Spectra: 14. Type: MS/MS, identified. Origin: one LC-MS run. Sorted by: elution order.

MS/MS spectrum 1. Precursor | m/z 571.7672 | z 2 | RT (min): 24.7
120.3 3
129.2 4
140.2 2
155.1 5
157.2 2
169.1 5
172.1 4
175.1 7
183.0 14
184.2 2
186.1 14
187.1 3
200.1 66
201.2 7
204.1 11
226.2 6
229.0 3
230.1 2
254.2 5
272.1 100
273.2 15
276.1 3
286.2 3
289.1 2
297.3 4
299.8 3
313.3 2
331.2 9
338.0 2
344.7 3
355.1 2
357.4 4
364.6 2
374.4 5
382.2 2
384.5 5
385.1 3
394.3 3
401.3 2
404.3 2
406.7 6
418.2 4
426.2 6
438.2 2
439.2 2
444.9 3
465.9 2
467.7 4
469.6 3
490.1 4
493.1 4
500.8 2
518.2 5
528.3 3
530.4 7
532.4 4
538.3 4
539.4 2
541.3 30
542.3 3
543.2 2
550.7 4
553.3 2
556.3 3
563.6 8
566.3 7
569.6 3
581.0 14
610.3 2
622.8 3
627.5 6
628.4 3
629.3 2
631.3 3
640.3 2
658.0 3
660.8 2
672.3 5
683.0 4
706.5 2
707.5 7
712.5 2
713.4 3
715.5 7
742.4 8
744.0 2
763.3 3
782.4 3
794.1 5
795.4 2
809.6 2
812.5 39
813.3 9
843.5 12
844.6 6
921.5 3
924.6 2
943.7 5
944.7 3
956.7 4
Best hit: AQMPGAAEDPR - high
PTMs: none
Monoisotopic mass: 1141.5186 Da
Cleavages seen: 6 of 10
Marked peaks:
m/z 175.1: y1
m/z 272.1: y2
m/z 812.5: y8
m/z 200.1: b2
m/z 331.2: b3
m/z 556.3: b6
m/z 627.5: b7
m/z 640.3: y6-H2O
m/z 183.0: b2-NH3
m/z 313.3: b3-H2O
m/z 538.3: b6-H2O
m/z 610.3: b7-NH3
m/z 172.1: a2
m/z 843.5: a9
m/z 628.4: b7 13C
m/z 813.3: y8 13C

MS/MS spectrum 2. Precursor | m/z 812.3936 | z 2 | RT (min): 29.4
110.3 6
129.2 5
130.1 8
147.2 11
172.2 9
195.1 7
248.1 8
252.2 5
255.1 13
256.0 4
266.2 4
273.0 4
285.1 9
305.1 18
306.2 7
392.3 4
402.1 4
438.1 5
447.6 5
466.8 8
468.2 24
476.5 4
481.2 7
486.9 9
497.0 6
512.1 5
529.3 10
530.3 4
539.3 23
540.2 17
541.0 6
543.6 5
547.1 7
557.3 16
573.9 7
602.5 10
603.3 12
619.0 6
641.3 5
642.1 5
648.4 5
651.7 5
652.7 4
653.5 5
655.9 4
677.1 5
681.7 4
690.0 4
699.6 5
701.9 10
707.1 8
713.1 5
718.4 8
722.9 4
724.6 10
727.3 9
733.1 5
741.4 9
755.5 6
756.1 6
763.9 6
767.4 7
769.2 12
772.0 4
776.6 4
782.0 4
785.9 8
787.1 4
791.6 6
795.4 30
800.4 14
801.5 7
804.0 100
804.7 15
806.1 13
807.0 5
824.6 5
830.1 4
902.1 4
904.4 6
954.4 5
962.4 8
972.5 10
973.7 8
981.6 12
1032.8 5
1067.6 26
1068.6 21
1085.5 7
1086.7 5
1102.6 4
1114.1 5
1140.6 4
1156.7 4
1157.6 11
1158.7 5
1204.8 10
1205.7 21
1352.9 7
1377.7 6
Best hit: NGTFHSEQAIAYGTK - high
PTMs: none
Monoisotopic mass: 1622.7689 Da
Cleavages seen: 9 of 14
Protein match: Succinate--CoA ligase [ADP-forming] subunit alpha (sucD, A0AAX3WME1)
Position in protein: 20-34
Marked peaks:
m/z 147.2: y1
m/z 248.1: y2
m/z 305.1: y3
m/z 468.2: y4
m/z 539.3: y5
m/z 1067.6: y10
m/z 1204.8: y11
m/z 172.2: b2
m/z 557.3: b5
m/z 972.5: b9
m/z 486.9: b9²⁺
m/z 1085.5: b10
m/z 1156.7: b11
m/z 129.2: y1-H2O
m/z 130.1: y1-NH3
m/z 255.1: b3-H2O
m/z 402.1: b4-H2O
m/z 392.3: a4
m/z 529.3: a5
m/z 110.3: imm H
m/z 1068.6: y10 13C
m/z 1086.7: b10 13C

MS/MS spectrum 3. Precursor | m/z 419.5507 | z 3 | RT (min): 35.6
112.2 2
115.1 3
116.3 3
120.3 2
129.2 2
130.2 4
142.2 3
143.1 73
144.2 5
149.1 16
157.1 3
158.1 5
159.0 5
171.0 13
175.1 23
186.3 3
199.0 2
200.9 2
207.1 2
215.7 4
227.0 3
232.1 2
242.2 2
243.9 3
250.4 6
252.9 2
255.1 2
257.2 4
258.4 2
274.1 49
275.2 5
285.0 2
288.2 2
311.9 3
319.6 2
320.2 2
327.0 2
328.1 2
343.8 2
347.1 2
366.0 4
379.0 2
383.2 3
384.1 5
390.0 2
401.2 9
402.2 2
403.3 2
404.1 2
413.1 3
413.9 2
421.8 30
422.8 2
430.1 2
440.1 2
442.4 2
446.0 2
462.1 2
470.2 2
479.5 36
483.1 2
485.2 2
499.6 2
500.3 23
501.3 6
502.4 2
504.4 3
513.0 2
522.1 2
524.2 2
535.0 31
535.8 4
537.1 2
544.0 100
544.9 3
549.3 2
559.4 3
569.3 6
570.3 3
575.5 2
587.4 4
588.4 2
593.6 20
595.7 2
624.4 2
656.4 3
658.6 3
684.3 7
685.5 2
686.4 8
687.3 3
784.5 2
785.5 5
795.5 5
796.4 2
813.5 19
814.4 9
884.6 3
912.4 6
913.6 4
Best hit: AVEDRWPEVR - high
PTMs: none
Monoisotopic mass: 1255.6309 Da
Cleavages seen: 8 of 9
Marked peaks:
m/z 175.1: y1
m/z 274.1: y2
m/z 500.3: y4
m/z 686.4: y5
m/z 421.8: y6²⁺
m/z 479.5: y7²⁺
m/z 544.0: y8²⁺
m/z 593.6: y9²⁺
m/z 171.0: b2
m/z 157.1: y1-H2O
m/z 158.1: y1-NH3
m/z 257.2: y2-NH3
m/z 535.0: y8-H2O²⁺
m/z 143.1: a2
m/z 159.0: imm W
m/z 501.3: y4 13C
m/z 687.3: y5 13C

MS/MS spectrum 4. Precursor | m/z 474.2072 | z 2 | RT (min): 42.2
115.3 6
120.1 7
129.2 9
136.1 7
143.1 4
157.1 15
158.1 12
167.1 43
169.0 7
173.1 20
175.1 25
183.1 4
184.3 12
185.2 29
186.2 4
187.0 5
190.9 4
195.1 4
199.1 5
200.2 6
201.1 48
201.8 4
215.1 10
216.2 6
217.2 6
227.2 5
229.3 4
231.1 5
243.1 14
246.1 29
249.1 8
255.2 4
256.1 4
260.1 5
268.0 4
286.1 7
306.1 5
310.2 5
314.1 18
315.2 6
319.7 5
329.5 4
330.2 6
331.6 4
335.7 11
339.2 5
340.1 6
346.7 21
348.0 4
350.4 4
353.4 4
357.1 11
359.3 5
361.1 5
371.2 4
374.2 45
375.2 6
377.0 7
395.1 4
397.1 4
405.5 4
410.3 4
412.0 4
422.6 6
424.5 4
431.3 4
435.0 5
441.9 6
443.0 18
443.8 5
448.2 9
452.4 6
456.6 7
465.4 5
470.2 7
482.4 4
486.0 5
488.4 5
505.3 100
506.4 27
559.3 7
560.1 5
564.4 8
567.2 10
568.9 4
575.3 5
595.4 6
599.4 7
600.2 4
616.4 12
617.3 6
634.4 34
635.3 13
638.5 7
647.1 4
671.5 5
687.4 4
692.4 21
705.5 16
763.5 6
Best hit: (-17.03)-QMAEMQAR - high
PTMs: cyclisation to pyroglutamate on the N-terminus
Monoisotopic mass: 946.4001 Da
Cleavages seen: 6 of 7
Protein match: Putative regulator for granule-associated proteins (phaR, Q9APJ1)
Position in protein: 198-205
Marked peaks:
m/z 175.1: y1
m/z 246.1: y2
m/z 374.2: y3
m/z 505.3: y4
m/z 634.4: y5
m/z 243.1: b2
m/z 314.1: b3
m/z 157.1: y1-H2O
m/z 357.1: y3-NH3
m/z 215.1: a2
m/z 286.1: a3
m/z 375.2: y3 13C
m/z 506.4: y4 13C
m/z 635.3: y5 13C

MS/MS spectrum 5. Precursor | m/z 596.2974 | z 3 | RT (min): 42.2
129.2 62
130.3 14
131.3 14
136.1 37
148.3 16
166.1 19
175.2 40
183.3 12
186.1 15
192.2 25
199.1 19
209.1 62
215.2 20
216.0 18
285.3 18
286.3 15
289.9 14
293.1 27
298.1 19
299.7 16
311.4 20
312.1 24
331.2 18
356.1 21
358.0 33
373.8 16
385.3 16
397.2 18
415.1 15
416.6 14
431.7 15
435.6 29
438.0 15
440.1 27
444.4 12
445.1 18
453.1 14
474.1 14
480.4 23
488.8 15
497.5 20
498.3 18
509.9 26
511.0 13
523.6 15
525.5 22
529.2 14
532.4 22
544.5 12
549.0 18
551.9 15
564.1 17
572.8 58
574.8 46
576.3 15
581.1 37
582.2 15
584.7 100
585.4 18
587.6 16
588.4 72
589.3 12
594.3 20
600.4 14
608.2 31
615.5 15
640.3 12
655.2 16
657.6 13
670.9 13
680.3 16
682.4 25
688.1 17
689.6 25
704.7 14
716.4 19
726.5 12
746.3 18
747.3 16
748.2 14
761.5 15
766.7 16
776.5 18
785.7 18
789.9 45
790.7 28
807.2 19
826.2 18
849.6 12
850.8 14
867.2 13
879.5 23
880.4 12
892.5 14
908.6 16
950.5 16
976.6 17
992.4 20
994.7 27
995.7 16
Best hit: AHGADDLIDYKADNLR - fairly high
PTMs: none
Monoisotopic mass: 1785.8646 Da
Cleavages seen: 9 of 15
Marked peaks:
m/z 175.2: y1
m/z 588.4: y5
m/z 716.4: y6
m/z 879.5: y7
m/z 761.5: y13²⁺
m/z 789.9: y14²⁺
m/z 572.8: y15³⁺
m/z 209.1: b2
m/z 680.3: b7
m/z 397.2: b8²⁺
m/z 908.6: b9
m/z 600.4: b11²⁺
m/z 807.2: b15²⁺
m/z 385.3: y3-NH3
m/z 136.1: imm Y
m/z 589.3: y5 13C
m/z 880.4: y7 13C

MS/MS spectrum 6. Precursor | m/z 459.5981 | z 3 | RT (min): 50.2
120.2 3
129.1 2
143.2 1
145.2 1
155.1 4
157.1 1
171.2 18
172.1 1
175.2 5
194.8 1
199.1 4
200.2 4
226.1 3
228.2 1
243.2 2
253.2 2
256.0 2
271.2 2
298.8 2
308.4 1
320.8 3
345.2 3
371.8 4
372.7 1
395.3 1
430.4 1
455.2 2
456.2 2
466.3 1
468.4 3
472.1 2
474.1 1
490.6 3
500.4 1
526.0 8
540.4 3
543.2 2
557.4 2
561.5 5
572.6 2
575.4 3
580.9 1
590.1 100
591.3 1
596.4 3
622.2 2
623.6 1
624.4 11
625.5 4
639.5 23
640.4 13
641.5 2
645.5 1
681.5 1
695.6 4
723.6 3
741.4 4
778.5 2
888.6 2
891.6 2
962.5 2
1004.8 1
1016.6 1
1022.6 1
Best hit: VVGAAALRPFYGR - high
PTMs: none
Monoisotopic mass: 1375.7725 Da
Cleavages seen: 5 of 12
Marked peaks:
m/z 175.2: y1
m/z 490.6: y8²⁺
m/z 526.0: y9²⁺
m/z 561.5: y10²⁺
m/z 590.1: y11²⁺
m/z 199.1: b2
m/z 256.0: b3
m/z 962.5: y8-NH3
m/z 171.2: a2
m/z 639.5: y5 or y12²⁺
m/z 120.2: imm F

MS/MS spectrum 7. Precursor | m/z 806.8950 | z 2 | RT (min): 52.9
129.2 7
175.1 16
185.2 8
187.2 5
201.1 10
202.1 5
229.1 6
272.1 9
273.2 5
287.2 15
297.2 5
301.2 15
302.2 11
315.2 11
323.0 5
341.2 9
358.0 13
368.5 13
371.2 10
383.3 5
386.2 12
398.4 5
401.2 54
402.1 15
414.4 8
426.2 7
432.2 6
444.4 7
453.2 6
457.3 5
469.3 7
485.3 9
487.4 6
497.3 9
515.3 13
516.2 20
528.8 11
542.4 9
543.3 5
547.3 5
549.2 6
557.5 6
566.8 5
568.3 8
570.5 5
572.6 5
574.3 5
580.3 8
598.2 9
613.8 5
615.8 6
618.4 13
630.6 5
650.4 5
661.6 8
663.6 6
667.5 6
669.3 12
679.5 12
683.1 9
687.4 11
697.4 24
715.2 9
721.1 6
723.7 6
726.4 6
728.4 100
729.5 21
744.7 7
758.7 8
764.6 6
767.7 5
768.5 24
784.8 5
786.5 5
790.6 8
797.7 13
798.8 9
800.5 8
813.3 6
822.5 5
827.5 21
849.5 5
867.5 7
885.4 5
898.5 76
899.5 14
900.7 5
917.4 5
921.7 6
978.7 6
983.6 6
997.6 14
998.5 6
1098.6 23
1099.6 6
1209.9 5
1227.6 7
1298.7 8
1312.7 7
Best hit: SGGLAETVAVPDDPER - high
PTMs: none
Monoisotopic mass: 1611.7740 Da
Cleavages seen: 11 of 15
Protein match: Molybdopterin molybdenumtransferase (TK0001_2938, A0A2N9AQW3)
Position in protein: 185-200
Marked peaks:
m/z 175.1: y1
m/z 401.2: y3
m/z 516.2: y4
m/z 728.4: y6
m/z 827.5: y7
m/z 898.5: y8
m/z 997.6: y9
m/z 1098.6: y10
m/z 1227.6: y11
m/z 1298.7: y12
m/z 202.1: b3
m/z 315.2: b4
m/z 386.2: b5
m/z 515.3: b6
m/z 786.5: b9
m/z 383.3: y3-H2O
m/z 297.2: b4-H2O
m/z 497.3: b6-H2O
m/z 697.4: b8-H2O
m/z 768.5: b9-H2O
m/z 867.5: b10-H2O
m/z 687.4: a8
m/z 287.2: y2-NH3 or a4
m/z 402.1: y3 13C
m/z 729.5: y6 13C
m/z 899.5: y8 13C
m/z 998.5: y9 13C
m/z 1099.6: y10 13C

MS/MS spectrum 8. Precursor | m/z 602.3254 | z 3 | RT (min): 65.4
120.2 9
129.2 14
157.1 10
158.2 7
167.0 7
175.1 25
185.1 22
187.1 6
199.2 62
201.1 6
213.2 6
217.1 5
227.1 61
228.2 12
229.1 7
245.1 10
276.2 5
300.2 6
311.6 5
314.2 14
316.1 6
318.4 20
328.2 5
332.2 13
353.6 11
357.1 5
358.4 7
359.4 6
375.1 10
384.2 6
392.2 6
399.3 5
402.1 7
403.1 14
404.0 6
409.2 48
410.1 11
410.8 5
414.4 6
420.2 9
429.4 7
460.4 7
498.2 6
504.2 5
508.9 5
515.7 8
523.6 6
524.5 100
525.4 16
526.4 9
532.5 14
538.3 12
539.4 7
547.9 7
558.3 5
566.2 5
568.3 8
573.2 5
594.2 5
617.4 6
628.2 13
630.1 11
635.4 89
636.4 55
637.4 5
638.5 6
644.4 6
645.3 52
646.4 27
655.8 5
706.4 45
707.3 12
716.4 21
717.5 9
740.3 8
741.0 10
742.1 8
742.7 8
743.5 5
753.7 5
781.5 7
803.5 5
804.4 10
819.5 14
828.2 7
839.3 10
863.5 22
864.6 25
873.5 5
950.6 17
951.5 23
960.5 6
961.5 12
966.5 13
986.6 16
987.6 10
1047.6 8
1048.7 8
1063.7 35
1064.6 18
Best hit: ILVETDAPFLAPEPHR - high
PTMs: none
Monoisotopic mass: 1803.9519 Da
Cleavages seen: 9 of 15
Protein match: TatD family hydrolase (KEC54_23475, A0AAX3WCN9)
Position in protein: 200-215
Marked peaks:
m/z 175.1: y1
m/z 409.2: y3
m/z 538.3: y4
m/z 635.4: y5
m/z 318.4: y5²⁺
m/z 706.4: y6
m/z 819.5: y7
m/z 966.5: y8
m/z 1063.7: y9
m/z 532.5: y9²⁺
m/z 227.1: b2
m/z 839.3: b8
m/z 420.2: b8²⁺
m/z 986.6: b9
m/z 392.2: y3-NH3
m/z 199.2: a2
m/z 120.2: imm F
m/z 410.1: y3 13C
m/z 707.3: y6 13C
m/z 987.6: b9 13C
m/z 1064.6: y9 13C

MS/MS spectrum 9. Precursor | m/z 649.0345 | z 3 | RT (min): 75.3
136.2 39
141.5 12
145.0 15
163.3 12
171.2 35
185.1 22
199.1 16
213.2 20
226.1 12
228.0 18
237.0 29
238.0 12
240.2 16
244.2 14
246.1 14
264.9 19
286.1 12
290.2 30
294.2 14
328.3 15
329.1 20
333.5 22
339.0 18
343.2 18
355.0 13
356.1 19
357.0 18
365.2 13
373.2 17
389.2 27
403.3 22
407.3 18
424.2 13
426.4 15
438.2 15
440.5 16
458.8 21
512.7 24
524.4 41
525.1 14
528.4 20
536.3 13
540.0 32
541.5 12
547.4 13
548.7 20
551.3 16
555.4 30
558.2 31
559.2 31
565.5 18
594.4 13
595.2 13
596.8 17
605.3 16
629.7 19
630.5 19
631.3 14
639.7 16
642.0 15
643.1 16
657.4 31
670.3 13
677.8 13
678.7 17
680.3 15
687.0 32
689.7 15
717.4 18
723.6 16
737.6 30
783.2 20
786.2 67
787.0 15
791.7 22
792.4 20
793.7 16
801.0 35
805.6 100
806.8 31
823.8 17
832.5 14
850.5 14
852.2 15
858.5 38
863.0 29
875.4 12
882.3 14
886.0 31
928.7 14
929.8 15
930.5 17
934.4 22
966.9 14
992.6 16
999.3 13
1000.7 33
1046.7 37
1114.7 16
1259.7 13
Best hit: ETGSPTLNVLQPVHALLR - fairly high
PTMs: none
Monoisotopic mass: 1944.0793 Da
Cleavages seen: 6 of 17
Protein match: Putative pyruvate, phosphate dikinase regulatory protein (BK022_14095, A0A1S1P4X5)
Position in protein: 82-99
Marked peaks:
m/z 805.6: y7
m/z 1046.7: y9
m/z 1259.7: y11
m/z 687.0: y12²⁺
m/z 786.2: y14²⁺
m/z 886.0: b17²⁺
m/z 213.2: b2-H2O
m/z 737.6: y13²⁺ or b14²⁺
m/z 806.8: y7 13C

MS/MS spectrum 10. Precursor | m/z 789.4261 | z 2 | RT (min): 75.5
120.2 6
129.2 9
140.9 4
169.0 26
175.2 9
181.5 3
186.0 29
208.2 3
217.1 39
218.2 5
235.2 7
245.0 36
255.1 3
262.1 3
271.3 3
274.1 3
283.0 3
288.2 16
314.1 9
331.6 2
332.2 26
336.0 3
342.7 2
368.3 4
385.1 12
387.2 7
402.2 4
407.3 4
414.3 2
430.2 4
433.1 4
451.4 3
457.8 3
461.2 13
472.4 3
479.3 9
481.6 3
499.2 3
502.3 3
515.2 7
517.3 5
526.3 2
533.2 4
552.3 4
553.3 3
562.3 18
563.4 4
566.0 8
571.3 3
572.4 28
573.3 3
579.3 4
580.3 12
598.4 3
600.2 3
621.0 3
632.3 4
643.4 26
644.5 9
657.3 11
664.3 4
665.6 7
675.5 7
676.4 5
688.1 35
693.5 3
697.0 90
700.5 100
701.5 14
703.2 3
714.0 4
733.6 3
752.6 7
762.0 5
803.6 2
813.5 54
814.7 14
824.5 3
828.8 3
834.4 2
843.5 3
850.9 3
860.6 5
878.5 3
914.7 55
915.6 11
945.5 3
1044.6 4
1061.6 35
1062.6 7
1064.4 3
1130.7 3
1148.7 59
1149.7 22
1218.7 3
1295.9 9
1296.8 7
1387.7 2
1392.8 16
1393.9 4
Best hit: GQPFSFTIGAGQVIR - high
PTMs: none
Monoisotopic mass: 1576.8362 Da
Cleavages seen: 12 of 14
Protein match: Peptidyl-prolyl cis-trans isomerase (Mchl_5109, B7KU82)
Position in protein: 76-90
Marked peaks:
m/z 175.2: y1
m/z 288.2: y2
m/z 387.2: y3
m/z 572.4: y5
m/z 643.4: y6
m/z 700.5: y7
m/z 813.5: y8
m/z 914.7: y9
m/z 1061.6: y10
m/z 1148.7: y11
m/z 1295.9: y12
m/z 1392.8: y13
m/z 697.0: y13²⁺
m/z 186.0: b2
m/z 430.2: b4
m/z 517.3: b5
m/z 664.3: b6
m/z 878.5: b8
m/z 271.3: y2-NH3
m/z 1044.6: y10-NH3
m/z 1130.7: y11-H2O
m/z 688.1: y13-H2O²⁺
m/z 169.0: b2-NH3
m/z 499.2: b5-H2O
m/z 860.6: b8-H2O
m/z 255.1: a3
m/z 402.2: a4
m/z 120.2: imm F
m/z 573.3: y5 13C
m/z 644.5: y6 13C
m/z 701.5: y7 13C
m/z 814.7: y8 13C
m/z 915.6: y9 13C
m/z 1062.6: y10 13C
m/z 1149.7: y11 13C
m/z 1296.8: y12 13C
m/z 1393.9: y13 13C

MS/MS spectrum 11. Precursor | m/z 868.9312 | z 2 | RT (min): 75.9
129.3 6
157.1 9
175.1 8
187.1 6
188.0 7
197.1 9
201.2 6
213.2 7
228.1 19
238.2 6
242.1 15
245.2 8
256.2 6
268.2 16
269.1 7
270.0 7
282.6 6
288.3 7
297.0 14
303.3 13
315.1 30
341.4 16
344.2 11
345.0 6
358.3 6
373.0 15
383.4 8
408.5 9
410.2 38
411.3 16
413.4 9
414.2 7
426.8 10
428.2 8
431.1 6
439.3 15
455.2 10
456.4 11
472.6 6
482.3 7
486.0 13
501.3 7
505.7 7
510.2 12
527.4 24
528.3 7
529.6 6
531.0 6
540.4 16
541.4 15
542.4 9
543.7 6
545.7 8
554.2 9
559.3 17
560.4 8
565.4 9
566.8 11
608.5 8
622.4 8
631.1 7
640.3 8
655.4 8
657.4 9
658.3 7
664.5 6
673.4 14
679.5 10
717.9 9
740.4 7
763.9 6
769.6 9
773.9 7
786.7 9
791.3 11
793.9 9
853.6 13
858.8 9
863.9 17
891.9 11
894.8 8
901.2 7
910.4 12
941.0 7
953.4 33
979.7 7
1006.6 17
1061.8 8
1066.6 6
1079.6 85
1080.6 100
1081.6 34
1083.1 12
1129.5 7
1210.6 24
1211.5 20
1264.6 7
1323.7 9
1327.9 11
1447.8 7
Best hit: VSVQLMPELDADTYR - high
PTMs: none
Monoisotopic mass: 1735.8451 Da
Cleavages seen: 9 of 14
Marked peaks:
m/z 175.1: y1
m/z 439.3: y3
m/z 554.2: y4
m/z 740.4: y6
m/z 853.6: y7
m/z 1079.6: y9
m/z 540.4: y9²⁺
m/z 1210.6: y10
m/z 1323.7: y11
m/z 187.1: b2
m/z 527.4: b5
m/z 157.1: y1-H2O
m/z 268.2: b3-H2O
m/z 979.7: b9-H2O
m/z 528.3: b5 13C
m/z 1211.5: y10 13C

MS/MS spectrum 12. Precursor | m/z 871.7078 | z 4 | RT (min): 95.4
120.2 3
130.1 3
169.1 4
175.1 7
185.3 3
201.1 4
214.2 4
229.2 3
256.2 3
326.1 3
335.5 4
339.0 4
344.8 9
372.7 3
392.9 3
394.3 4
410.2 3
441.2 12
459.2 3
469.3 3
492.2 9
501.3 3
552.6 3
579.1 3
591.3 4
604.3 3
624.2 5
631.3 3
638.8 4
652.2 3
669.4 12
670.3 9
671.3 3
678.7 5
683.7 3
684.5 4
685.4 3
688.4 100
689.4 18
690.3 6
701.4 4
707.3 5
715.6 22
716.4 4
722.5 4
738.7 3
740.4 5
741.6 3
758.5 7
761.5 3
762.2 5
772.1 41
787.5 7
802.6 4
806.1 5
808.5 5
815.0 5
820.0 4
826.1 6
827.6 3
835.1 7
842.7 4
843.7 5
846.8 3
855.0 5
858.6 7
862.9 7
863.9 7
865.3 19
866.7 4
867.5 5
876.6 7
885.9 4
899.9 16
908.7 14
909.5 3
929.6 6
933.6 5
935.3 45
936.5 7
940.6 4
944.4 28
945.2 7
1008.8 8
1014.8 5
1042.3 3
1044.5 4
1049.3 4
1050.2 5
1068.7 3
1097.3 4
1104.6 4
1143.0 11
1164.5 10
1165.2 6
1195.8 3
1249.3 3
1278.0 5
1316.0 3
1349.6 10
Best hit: RLGWVAPHEGVLNIWSAPIDDLDAAVPVTTDR - high
PTMs: none
Monoisotopic mass: 3482.7947 Da
Cleavages seen: 14 of 31
Marked peaks:
m/z 175.1: y1
m/z 492.2: y4
m/z 591.3: y5
m/z 688.4: y6
m/z 344.8: y6²⁺
m/z 787.5: y7
m/z 858.6: y8
m/z 929.6: y9
m/z 1044.5: y10
m/z 835.1: y16²⁺
m/z 715.6: b13²⁺
m/z 772.1: b14²⁺
m/z 865.3: b15²⁺
m/z 908.7: b16²⁺
m/z 944.4: b17²⁺
m/z 1164.5: b21²⁺
m/z 1349.6: b25²⁺
m/z 689.4: y6 13C

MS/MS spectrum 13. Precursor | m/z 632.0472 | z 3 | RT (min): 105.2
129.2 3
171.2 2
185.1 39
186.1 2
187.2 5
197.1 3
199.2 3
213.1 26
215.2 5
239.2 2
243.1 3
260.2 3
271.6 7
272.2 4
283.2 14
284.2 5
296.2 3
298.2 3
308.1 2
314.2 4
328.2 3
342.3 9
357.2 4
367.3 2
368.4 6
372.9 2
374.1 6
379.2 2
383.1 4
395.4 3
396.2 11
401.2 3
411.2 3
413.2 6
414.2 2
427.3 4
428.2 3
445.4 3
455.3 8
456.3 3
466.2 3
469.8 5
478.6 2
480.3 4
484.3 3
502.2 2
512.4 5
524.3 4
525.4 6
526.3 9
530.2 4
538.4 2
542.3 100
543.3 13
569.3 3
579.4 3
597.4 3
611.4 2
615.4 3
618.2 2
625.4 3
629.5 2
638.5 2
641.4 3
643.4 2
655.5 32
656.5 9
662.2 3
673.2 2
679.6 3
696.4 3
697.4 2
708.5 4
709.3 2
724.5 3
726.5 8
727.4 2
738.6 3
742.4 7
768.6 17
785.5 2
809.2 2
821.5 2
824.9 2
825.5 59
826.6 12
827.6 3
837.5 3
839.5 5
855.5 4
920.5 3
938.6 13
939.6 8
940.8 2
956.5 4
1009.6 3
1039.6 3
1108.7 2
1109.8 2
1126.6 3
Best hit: VIEIADTLTLGLLPANLK - high
PTMs: none
Monoisotopic mass: 1893.1187 Da
Cleavages seen: 14 of 17
Protein match: Complex I NDUFA9 subunit family protein (KEC54_07900, A0AAX3WLL1)
Position in protein: 264-281
Marked peaks:
m/z 260.2: y2
m/z 374.1: y3
m/z 542.3: y5
m/z 655.5: y6
m/z 768.6: y7
m/z 825.5: y8
m/z 938.6: y9
m/z 1039.6: y10
m/z 213.1: b2
m/z 342.3: b3
m/z 455.3: b4
m/z 526.3: b5
m/z 641.4: b6
m/z 742.4: b7
m/z 855.5: b8
m/z 956.5: b9
m/z 1126.6: b11
m/z 524.3: y5-H2O
m/z 837.5: b8-H2O
m/z 185.1: a2
m/z 314.2: a3
m/z 456.3: b4 13C
m/z 543.3: y5 13C
m/z 656.5: y6 13C
m/z 826.6: y8 13C
m/z 939.6: y9 13C

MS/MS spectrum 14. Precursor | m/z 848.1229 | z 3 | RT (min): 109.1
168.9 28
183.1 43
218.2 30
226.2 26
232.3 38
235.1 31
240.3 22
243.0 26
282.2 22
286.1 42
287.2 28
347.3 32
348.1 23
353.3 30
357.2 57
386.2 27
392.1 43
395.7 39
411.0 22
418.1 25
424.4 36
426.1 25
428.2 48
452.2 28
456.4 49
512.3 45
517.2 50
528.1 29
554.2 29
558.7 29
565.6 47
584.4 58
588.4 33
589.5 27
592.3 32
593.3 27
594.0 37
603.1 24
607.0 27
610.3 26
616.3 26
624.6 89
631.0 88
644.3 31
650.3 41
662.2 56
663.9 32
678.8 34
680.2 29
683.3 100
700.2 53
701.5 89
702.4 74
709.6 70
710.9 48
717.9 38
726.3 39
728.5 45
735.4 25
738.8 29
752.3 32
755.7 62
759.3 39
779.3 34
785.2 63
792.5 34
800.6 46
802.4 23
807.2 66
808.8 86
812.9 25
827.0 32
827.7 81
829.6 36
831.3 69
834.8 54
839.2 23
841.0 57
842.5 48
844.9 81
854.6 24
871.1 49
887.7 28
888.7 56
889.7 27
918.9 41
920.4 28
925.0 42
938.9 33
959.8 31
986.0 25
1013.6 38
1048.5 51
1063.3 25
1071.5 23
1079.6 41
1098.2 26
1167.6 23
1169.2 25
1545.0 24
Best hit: EGVAVPLAAVLYAADGSASVLAVADGR - high
PTMs: none
Monoisotopic mass: 2541.3439 Da
Cleavages seen: 12 of 26
Marked peaks:
m/z 232.3: y2
m/z 347.3: y3
m/z 418.1: y4
m/z 517.2: y5
m/z 588.4: y6
m/z 701.5: y7
m/z 800.6: y8
m/z 887.7: y9
m/z 286.1: b3
m/z 357.2: b4
m/z 456.4: b5
m/z 663.9: b14²⁺
m/z 1013.6: b22²⁺
m/z 1063.3: b23²⁺
m/z 842.5: precursor-H2O³⁺

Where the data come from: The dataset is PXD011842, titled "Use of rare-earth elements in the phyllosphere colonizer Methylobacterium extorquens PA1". This sample is of Methylorubrum extorquens PA1 origin. Experimental condition: strain: PA1; material: bacterial cells. Protease for the digest: trypsin. Acquisition details: instrument Orbitrap Fusion, fragmentation HCD. Expect fragment mass errors of up to 0.5 m/z.